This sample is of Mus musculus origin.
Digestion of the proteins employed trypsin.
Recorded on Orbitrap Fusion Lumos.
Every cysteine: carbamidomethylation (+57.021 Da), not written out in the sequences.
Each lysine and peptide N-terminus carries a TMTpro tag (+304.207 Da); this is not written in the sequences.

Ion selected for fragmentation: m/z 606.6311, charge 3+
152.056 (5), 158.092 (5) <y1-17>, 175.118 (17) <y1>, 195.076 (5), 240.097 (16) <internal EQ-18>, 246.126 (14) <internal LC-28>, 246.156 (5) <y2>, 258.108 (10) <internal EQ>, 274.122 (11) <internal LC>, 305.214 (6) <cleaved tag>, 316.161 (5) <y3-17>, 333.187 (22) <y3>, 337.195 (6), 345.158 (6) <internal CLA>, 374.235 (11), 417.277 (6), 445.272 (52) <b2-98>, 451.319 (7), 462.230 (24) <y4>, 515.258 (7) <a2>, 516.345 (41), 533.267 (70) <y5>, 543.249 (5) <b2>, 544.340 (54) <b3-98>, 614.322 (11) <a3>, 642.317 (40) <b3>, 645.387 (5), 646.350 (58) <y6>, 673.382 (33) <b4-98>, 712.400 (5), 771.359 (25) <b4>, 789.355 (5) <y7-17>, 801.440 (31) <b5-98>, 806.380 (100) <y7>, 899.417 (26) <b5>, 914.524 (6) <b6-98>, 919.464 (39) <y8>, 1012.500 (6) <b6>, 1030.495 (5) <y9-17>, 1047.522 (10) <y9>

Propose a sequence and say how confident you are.
S[+79.9663]AVEQLCLAESAR
Estimated confidence: 99%
Close rivals: none

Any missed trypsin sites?
No.